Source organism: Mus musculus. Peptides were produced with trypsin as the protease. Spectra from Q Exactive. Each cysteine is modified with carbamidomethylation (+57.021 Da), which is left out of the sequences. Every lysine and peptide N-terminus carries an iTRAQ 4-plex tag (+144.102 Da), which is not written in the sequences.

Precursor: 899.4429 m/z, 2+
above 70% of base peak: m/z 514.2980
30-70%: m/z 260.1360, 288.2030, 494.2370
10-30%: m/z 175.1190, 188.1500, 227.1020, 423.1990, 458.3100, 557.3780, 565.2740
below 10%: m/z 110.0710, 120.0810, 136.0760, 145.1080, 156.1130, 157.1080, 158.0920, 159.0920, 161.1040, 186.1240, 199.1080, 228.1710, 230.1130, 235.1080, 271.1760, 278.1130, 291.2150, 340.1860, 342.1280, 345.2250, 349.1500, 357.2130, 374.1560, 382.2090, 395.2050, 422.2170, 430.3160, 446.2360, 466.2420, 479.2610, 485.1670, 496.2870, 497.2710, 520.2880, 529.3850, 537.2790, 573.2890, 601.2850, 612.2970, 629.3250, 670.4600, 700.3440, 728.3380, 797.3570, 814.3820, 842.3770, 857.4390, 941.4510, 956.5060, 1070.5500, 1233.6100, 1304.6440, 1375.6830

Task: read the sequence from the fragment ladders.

Charge 2+ and m/z 899.4429 put the neutral mass of the precursor at 1796.871 Da.

y ions in order from the C-terminus, measured from water plus a proton (19.018):
y1 175.1190: +156.1012 = R
y2 288.2030: +113.0840 = L/I
y4 514.2980: +226.0950 = possibly E + P (order not shown)
y5 629.3250: +115.0270 = D
y7 857.4390: +228.1140 = possibly D + L/I, or E + V (order not shown)
y8 956.5060: +99.0670 = V
y9 1070.5500: +114.0440 = N
y10 1233.6100: +163.0600 = Y
y11 1304.6440: +71.0340 = A
y12 1375.6830: +71.0390 = A
From the last y ion to the intact peptide (MH+): 422.20 = possibly D + Y, or F + M, or M + M(+15.99), after taking off the terminal +144.10 (order not shown)

In the b series, reading runs from the N-terminus and begins at a proton (1.007):
b1 260.1360: +259.1287 = D with the terminal +144.10
b2 423.1990: +163.0630 = Y
b3 494.2370: +71.0380 = A
b4 565.2740: +71.0370 = A
b5 728.3380: +163.0640 = Y
b6 842.3770: +114.0390 = N
b7 941.4510: +99.0740 = V

Putting the steps together: DYAAYNV[gap 228.1140]D[gap 226.0950]LR. This is not a full sequence. I and L are not distinguished.

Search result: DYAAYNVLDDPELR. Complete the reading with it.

LD accounts for the 228.1140 gap (calc. 228.111).
PE accounts for the 226.0950 gap (calc. 226.095).
Total: 1796.870 Da calculated, 1796.871 Da from the precursor.

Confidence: very high, 99%
Ions assigned: 514.2980 y4; 288.2030 y2; 494.2370 b3; 260.1360 b1; 565.2740 b4; 175.1190 y1; 423.1990 b2; 227.1020 int PE; 497.2710 y4-NH3; 271.1760 y2-NH3; 466.2420 a3; 629.3250 y5; 842.3770 b6; 395.2050 a2; 158.0920 y1-NH3; 136.0760 imm Y; 340.1860 int PEL; 728.3380 b5; 199.1080 int PE-CO; 1233.6100 y10; 857.4390 y7; 700.3440 a5; 278.1130 int YN; 145.1080 whole tag; 1070.5500 y9; 496.2870 y4-H2O; 1304.6440 y11; 941.4510 b7; 956.5060 y8; 235.1080 int YA; 349.1500 int AYN; 537.2790 a4; 342.1280 int DPE; 1375.6830 y12; 814.3820 a6; 612.2970 y5-NH3; 157.1080 y1-H2O